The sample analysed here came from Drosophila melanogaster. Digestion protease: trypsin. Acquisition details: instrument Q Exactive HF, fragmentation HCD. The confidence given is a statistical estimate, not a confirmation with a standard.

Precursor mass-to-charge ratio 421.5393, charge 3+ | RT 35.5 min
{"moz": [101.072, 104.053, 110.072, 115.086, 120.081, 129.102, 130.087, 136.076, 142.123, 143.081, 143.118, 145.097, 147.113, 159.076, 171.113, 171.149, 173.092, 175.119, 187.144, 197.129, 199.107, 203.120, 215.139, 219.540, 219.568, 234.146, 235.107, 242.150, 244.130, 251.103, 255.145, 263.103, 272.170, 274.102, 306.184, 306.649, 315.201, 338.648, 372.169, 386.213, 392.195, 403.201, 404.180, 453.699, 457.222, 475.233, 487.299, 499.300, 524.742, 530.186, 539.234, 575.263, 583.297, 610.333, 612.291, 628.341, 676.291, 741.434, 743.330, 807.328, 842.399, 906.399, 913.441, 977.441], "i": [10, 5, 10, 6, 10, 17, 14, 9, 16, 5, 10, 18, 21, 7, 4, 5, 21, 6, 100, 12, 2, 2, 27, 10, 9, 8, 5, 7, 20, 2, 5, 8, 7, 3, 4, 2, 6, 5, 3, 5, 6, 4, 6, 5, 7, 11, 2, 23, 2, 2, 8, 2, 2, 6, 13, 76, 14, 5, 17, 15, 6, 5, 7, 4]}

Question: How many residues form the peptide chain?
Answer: The peptide is 12 residues long.

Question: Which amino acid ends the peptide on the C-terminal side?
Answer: That is lysine (K).

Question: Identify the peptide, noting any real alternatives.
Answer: ITAAVMHM(ox)GGMK (prob. 98%)

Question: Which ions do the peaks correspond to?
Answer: 104.05 imm M, 110.07 imm H, 129.10 y1-H2O, 130.09 y1-NH3, 147.11 y1, 187.14 a2, 197.13 b2-H2O, 215.14 b2, 242.15 AAV internal, 244.13 TAA internal, 306.65 y6-CH4SO(2+), 338.65 y6(2+), 392.20 y4, 453.70 y8(2+), 475.23 y5-CH4SO, 524.74 y10(2+), 539.23 y5, 575.26 y11(2+), 612.29 y6-CH4SO, 676.29 y6, 743.33 y7-CH4SO, 807.33 y7, 842.40 y8-CH4SO, 906.40 y8, 913.44 y9-CH4SO, 977.44 y9

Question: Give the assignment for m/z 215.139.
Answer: The peak at m/z 215.139 is b2: the first 2 residues (IT), charge 1+.

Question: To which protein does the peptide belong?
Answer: Myosin heavy chain, muscle (Mhc, P05661), residues 351 to 362; it is shared, with other genes numbering 2.

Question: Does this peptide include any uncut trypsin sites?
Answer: No site was missed.

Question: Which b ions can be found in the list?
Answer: b2.